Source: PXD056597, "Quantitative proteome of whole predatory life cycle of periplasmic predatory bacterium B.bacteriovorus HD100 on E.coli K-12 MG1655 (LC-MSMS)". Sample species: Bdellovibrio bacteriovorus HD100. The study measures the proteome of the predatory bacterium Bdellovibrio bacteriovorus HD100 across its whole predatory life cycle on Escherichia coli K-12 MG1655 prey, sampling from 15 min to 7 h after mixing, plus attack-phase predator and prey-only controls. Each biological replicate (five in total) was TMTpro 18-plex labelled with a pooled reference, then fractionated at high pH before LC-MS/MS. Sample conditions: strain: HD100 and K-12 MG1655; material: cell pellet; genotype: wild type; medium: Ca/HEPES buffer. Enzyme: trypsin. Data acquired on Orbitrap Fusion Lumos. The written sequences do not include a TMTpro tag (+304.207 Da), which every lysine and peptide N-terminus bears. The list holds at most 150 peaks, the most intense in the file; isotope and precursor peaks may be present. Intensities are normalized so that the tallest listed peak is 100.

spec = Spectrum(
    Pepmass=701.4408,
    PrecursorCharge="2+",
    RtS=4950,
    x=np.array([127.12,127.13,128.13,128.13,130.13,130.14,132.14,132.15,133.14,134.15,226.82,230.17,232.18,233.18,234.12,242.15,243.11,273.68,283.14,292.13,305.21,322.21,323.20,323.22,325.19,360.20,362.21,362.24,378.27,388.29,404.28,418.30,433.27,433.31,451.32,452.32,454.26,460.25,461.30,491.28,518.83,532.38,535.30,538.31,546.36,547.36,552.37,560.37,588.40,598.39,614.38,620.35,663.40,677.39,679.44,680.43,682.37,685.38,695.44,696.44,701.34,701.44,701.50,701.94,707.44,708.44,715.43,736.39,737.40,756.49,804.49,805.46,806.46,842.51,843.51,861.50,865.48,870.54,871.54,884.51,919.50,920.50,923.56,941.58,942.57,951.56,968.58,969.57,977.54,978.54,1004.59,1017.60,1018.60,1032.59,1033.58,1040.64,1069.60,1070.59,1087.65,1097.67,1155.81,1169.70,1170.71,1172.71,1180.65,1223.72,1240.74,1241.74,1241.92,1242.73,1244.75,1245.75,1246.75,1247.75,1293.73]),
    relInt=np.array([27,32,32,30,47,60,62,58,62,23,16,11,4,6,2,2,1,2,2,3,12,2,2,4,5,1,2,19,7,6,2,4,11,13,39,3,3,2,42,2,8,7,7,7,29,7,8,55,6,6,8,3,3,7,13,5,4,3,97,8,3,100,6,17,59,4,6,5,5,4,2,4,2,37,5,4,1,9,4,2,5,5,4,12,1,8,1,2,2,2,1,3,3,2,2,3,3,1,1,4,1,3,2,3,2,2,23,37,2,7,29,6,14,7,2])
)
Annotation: 451.32 y(1), 598.39 y(2), 695.44 y(3), 842.51 y(4), 941.58 y(5), 1040.64 y(6), 362.24 b(1), 461.30 b(2), 560.37 b(3), 707.44 b(4), 804.49 b(5), 951.56 b(6), 433.31 a(2), 532.38 a(3), 679.44 a(4), 923.56 a(6), 701.44 precursor++, 305.21 cleaved tag, 127.12 reporter ion, 127.13 reporter ion, 128.13 reporter ion, 128.13 reporter ion, 130.13 reporter ion, 130.14 reporter ion, 132.14 reporter ion, 132.15 reporter ion, 133.14 reporter ion, 134.15 reporter ion, 452.32 y(1) M+1, 696.44 y(3) M+1, 701.94 precursor++ M+1, 708.44 b(4) M+1, 843.51 y(4) M+1, 942.57 y(5) M+1
Peptide call: GVVFPFK
Probability correct: 99%
Molecular formula: C57[13C]14H110N10[15N]4O14 | Calculated monoisotopic mass: 1400.8677 Da | Matched intensity: 70% | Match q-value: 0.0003
Apparently also in the isolation window: QLPLNFYQIQTK (3+), giving 546.36 b(2), 552.37 y(2), 680.43 y(3), 756.49 b(4), 870.54 b(5), 1017.60 b(6)